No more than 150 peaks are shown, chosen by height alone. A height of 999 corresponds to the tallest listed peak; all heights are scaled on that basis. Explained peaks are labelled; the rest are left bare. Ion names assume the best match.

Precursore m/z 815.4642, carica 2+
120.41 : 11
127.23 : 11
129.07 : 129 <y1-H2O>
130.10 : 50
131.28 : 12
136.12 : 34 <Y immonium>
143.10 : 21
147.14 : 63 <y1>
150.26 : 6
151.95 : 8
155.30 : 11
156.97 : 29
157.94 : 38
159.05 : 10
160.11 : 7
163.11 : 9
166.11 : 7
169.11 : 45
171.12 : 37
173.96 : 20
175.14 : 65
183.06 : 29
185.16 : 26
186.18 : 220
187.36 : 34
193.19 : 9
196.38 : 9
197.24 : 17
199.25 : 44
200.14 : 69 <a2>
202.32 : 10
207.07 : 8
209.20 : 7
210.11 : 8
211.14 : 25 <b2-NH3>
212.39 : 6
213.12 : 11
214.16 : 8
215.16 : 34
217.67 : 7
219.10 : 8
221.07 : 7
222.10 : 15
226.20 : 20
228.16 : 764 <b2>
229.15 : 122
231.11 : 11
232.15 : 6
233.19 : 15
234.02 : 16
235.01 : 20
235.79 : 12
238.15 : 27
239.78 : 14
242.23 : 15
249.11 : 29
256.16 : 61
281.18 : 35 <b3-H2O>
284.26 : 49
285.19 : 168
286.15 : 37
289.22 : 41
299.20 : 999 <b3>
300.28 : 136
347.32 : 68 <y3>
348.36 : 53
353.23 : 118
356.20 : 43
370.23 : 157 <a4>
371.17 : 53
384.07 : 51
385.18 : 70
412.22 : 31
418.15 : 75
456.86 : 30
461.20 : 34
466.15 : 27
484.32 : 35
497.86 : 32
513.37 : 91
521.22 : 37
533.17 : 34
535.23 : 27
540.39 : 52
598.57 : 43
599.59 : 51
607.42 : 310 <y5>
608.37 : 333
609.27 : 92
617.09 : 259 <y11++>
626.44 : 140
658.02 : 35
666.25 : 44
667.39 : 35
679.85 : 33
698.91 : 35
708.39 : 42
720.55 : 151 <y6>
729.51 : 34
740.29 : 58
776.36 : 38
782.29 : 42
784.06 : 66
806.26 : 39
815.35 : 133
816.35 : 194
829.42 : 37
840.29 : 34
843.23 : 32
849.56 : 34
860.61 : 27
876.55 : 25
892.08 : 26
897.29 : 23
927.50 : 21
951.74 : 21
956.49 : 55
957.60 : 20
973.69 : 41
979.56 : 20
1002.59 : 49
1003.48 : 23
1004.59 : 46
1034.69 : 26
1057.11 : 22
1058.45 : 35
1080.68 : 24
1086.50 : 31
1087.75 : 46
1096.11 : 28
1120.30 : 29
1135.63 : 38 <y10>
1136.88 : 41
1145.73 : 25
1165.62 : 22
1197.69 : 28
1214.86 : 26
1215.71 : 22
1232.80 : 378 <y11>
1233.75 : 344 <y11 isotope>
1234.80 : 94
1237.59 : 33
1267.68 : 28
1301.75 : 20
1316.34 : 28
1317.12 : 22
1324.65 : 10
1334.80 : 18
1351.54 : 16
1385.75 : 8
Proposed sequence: LNAVPGTEKLPYSLK [99%]
Modified residues: none; Intensity explained: 42%; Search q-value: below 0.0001; Protein match: Aconitate hydratase A (acnA, A0QX20); Residues: 32-46; Observed mass: 1628.914 Da; Residues the ladder does not order: L1-N2, G6-K9, P11-Y12, S13-L14

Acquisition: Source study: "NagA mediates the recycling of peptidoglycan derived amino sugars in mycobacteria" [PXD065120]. Organism of origin: Mycolicibacterium smegmatis. Conditions of this sample: material: whole cells; medium: Middlebrook 7H9; time: mid-exponential phase (OD600 0.8); genotype: wild type. The protease here was trypsin. Recorded on Orbitrap Fusion. Fragment tolerance: 0.5 m/z.